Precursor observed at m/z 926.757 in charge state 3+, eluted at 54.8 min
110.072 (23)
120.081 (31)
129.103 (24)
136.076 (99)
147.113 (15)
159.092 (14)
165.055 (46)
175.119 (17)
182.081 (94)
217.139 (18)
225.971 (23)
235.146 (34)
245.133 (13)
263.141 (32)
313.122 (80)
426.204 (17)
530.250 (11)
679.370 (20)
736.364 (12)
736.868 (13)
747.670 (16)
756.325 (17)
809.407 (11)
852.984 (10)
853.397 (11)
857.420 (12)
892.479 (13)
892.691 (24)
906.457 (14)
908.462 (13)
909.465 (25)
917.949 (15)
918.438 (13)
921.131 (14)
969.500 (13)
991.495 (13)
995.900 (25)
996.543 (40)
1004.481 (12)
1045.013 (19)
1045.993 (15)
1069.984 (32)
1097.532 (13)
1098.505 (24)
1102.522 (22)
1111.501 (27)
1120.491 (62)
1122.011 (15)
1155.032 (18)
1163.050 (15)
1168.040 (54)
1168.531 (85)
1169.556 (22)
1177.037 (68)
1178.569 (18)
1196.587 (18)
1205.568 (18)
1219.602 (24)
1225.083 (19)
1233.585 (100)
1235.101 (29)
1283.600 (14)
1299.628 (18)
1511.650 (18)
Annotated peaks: 110.072 (immonium H); 136.076 (immonium Y); 182.081 (y1+); 235.146 (a2+); 245.133 (b2-H2O+); 263.141 (b2+); 313.122 (y2+); 426.204 (b3+); 756.325 (b13++); 991.495 (y8+); 1069.984 (b18++); 1111.501 (b19-H2O++); 1120.491 (b19++); 1168.040 (b20-H2O++); 1168.531 (b20-NH3++); 1177.037 (b20++); 1225.083 (b21-NH3++); 1233.585 (b21++); 1511.650 (b13+)
Proposed sequence: VYYSQGPKDEDNDYIVDHTIIMY, high, 90%
Modified residues: none
Matched intensity: 52%
Precursor neutral mass: 2777.249 Da

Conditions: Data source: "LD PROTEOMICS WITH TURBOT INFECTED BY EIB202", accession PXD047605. The sample comes from Scophthalmus maximus. Sample details: material: liver lipid droplets; time: 48 hours post-injection; treatment: PBS injection (control). Cleavage enzyme: trypsin. Setup: Q Exactive HF, HCD.